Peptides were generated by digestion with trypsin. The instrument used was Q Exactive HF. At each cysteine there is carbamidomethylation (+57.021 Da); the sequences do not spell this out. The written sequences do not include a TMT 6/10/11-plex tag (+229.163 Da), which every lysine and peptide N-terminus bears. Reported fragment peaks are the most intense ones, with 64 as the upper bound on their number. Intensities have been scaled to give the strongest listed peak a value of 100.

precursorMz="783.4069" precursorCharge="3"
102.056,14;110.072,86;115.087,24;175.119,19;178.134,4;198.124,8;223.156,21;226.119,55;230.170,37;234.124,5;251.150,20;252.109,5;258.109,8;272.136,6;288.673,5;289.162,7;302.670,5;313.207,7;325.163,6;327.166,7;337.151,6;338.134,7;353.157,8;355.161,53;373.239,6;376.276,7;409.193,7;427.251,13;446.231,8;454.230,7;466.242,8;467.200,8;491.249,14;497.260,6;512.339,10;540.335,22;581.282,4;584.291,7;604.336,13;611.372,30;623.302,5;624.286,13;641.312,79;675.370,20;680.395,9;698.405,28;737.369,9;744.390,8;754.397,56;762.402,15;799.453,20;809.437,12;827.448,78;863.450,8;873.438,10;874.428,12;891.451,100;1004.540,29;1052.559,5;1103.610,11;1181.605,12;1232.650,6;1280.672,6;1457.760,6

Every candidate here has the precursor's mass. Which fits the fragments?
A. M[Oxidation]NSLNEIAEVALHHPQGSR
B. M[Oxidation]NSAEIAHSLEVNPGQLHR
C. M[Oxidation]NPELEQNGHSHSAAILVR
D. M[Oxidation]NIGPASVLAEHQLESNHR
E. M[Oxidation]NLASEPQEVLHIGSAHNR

Answer: E (M[Oxidation]NLASEPQEVLHIGSAHNR). Ion types: b and y; matched: 3 for A, 4 for B, 2 for C, 3 for D and 16 for E.

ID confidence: almost certain, 99%
Explained peaks:
E immonium 102.06
H immonium 110.07
y1 175.12
int. PQ-CO 198.12
int. LH-CO 223.16
int. PQ 226.12
tag ion 230.17
int. LH 251.15
int. HN 252.11
int. QE 258.11
y2-NH3 272.14
y2 289.16
int. EPQ-H2O 337.15
int. GSAH 353.16
int. EPQ 355.16
y3-NH3 409.19
b2-CH4SO 427.25
y8²⁺ 446.23
int. PQEV 454.23
b2 491.25
y4 497.26
b3-CH4SO 540.34
y5 584.29
b3 604.34
b4-CH4SO 611.37
y6-H2O 623.30
y6-NH3 624.29
y6 641.31
b4 675.37
b5-CH4SO 698.41
y7-NH3 737.37
b5-H2O 744.39
y7 754.40
b5 762.40
b6-CH4SO 827.45
a6 863.45
b6-H2O 873.44
b6 891.45
y9 1004.54
b8-CH4SO 1052.56
y10 1103.61
b9-CH4SO 1181.61
y11 1232.65
b10-CH4SO 1280.67
b11 1457.76